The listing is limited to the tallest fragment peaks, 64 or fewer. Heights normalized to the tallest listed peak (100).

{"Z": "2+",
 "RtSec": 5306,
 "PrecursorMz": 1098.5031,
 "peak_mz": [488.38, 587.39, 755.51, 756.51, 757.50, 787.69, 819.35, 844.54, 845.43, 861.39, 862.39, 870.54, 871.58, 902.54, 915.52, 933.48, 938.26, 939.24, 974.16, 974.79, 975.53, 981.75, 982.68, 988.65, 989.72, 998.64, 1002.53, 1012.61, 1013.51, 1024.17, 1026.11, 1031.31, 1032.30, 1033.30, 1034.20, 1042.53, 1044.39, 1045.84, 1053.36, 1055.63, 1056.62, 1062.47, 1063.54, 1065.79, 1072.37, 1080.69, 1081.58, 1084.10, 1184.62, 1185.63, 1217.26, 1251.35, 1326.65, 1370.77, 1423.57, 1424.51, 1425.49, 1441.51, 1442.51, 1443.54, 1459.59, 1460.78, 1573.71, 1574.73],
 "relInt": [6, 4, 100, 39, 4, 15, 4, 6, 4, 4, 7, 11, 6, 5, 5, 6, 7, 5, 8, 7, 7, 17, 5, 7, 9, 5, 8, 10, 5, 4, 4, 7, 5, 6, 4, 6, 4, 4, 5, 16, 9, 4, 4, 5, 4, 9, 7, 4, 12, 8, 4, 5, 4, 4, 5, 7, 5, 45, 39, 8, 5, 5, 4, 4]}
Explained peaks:
* 488.38 = y4
* 587.39 = y5 +V
* 755.51 = y7 +PA
* 870.54 = y8 +D
* 998.64 = y9 +K
* 1055.63 = y10 +G
* 1184.62 = y11 +E
* 1573.71 = y14 +NC[Carbamidomethyl]D
* 787.69 = y14++
* 981.75 = y17++ +SWD
* 1326.65 = b11
* 1441.51 = b12 +D
* 989.72 = b17++
* 1423.57 = b12-H2O
* 1424.51 = b12-NH3
* 756.51 = y7 isotope
* 871.58 = y8 isotope
* 1056.62 = y10 isotope
* 1185.63 = y11 isotope
* 1425.49 = b12-NH3 isotope
* 1442.51 = b12 isotope
* 1574.73 = y14 isotope
Peptide call: SFSWDNC[Carbamidomethyl]DEGKDPAVIRSL 99%
Molecular formula: C94H142N26O33S
Calculated mass: 2194.9953 Da
Mass error: -1.7 ppm
Intensity explained: 62%
Bond coverage: 10 of 18
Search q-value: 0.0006
Cleavage: one end was not made by the enzyme
Order not fixed by the main ion series: S1-F2, S3-D5, N6-D8, P13-A14, I16-R17, S18-L19

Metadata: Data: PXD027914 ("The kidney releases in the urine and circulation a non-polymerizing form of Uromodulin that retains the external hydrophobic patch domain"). Derived from Homo sapiens. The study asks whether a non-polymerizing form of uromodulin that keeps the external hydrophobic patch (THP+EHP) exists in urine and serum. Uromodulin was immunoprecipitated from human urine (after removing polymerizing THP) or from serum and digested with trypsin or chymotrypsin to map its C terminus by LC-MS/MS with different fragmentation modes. The sample: method: Orbitrap Fusion Lumos, chymotrypsin digest, CID. The protein sample was treated with chymotrypsin for digestion. Frag. method: CID. Fragment masses are of low resolution, good to about 0.5 m/z.